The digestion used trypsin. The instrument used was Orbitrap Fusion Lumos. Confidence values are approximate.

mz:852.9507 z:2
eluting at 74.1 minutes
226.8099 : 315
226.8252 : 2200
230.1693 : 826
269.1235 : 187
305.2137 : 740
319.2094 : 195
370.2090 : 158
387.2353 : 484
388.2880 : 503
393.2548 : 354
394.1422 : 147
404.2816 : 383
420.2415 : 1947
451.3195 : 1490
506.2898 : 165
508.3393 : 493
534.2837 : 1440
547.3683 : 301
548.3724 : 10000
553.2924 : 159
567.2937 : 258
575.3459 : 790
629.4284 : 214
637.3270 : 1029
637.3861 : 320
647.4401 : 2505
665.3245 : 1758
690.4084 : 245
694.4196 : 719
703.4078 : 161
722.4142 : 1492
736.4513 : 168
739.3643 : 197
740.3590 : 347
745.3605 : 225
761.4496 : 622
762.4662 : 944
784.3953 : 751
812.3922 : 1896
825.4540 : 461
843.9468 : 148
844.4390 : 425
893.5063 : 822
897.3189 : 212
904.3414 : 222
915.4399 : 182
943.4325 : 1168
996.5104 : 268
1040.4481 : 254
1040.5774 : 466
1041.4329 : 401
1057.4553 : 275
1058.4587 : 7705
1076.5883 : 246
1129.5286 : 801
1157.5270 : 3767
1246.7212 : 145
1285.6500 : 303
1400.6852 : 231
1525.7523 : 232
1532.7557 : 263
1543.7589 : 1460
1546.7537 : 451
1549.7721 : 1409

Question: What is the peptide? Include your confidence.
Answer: (tmtpro)-DNMFMDVPK(tmtpro)
Conf.: near certain, 99%

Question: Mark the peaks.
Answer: y1 (451.32), y2 (548.37), y3 (647.44), y4 (762.47), y5 (893.51), y6 (1040.58), y8 (1285.65), b1 (420.24), b2 (534.28), b3 (665.32), b4 (812.39), b5 (943.43), b6 (1058.46), b7 (1157.53), y3-H2O (629.43), b6-H2O (1040.45), b6-NH3 (1041.43), a2 (506.29), a3 (637.33), a4 (784.40), a5 (915.44), a7 (1129.53), p-H2O 2+ (843.95), p-NH3 2+ (844.44), int(FMD) (394.14), intact tag (305.21)
Another precursor seems to contribute: (tmtpro)-LNSAAISDYAPNGLQVEGK(tmtpro) (3+), giving y2 (508.34), y3 (637.39), b4 (690.41), y4 (736.45), b5 (761.45), b8 (1076.59)